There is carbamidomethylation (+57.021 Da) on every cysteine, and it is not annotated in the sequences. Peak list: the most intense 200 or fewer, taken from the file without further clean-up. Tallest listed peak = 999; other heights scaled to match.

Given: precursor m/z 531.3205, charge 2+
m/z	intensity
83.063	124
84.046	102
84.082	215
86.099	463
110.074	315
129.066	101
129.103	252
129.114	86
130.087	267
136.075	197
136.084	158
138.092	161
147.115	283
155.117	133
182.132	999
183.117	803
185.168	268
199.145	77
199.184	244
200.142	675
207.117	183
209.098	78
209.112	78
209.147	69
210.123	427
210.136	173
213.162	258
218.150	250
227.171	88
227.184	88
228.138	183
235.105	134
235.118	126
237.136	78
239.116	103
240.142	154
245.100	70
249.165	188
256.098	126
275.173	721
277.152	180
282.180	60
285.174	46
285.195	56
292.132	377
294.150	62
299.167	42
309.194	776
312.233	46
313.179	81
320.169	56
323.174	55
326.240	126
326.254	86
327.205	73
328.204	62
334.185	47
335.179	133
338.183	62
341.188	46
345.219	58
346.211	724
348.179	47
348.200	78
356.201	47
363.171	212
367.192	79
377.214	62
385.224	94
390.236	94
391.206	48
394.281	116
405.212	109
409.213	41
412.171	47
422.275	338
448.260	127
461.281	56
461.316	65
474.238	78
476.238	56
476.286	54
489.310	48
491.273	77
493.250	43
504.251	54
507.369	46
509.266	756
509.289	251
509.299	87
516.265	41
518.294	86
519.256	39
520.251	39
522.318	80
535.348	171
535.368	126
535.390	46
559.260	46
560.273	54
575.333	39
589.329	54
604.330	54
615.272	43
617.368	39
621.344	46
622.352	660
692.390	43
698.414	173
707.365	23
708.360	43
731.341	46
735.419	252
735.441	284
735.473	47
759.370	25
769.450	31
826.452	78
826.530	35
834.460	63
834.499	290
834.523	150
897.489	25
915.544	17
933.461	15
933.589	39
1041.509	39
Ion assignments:
ion	m/z
y1	147.12
y2	218.15
y3	275.17
y4	346.21
y5	509.27
y6	622.35
y7	735.44
y8	834.50
y9	933.59
b2	228.14
b3	327.21
b9	915.54
y1-H2O	129.10
y1-NH3	130.09
b2-H2O	210.12
b3-H2O	309.19
b4-H2O	422.28
b5-H2O	535.37
b6-H2O	698.41
b7-H2O	769.45
a2	200.14
p-H2O^2	522.32
internal-AG	129.07
internal-VV	199.15
internal-VI	213.16
internal-YAG	292.13
internal-IYAG	405.21
internal-VIIY	489.31
imm. Q-NH3	84.05
imm. K-NH3	84.08
imm. L/I	86.10
imm. Y	136.08
Sequence: QVVIIYAGAK [99%]
Modified residues: none
Elemental formula: C50H84N12O13
Theoretical neutral mass: 1060.6281 Da
Mass error: -1.5 ppm
Matched intensity: 48%
Backbone bonds with an ion: 9 of 9
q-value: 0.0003
From protein: ATP synthase subunit alpha (atpA, P55987)
Residues: 434-443
Taxon: Helicobacter pylori
Measured neutral mass: 1060.626 Da

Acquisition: The sample: organism: Helicobacter pylori. Digestion: trypsin.